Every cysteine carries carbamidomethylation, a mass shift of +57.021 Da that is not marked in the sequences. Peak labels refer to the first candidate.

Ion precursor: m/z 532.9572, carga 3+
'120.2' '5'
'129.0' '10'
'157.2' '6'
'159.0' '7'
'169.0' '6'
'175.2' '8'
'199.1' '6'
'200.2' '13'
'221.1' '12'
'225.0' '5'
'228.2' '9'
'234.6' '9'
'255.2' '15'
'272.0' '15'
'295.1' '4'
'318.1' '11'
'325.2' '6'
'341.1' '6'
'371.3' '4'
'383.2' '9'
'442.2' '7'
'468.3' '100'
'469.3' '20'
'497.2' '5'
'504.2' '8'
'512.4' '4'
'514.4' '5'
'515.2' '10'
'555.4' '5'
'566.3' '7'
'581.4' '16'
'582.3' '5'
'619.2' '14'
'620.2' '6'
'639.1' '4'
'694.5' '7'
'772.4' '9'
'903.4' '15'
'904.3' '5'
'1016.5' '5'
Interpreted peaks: y1 (175.2) | y3 (371.3) | y4 (468.3) | y4 2+ (234.6) | y5 (581.4) | y6 (694.5) | b7 (772.4) | b8 (903.4) | b9 (1016.5) | y1-H2O (157.2) | y2-NH3 (255.2) | b2-H2O (225.0) | immonium F (120.2) | b8 isotope (904.3)
Ranked matches:
1) QNFPIGDMLIPVPR 0.99
Modified residues: none | Chemical formula: C73H117N19O19S | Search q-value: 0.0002 | Precursor neutral mass: 1595.850 Da

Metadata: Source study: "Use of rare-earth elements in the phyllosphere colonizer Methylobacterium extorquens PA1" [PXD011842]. Sample species: Methylorubrum extorquens PA1. Conditions of this sample: strain: PA1; material: bacterial cells. Digestion enzyme: trypsin. Instrument: Orbitrap Fusion (fragmentation by HCD). MS2 resolution: low (0.5 m/z tolerance).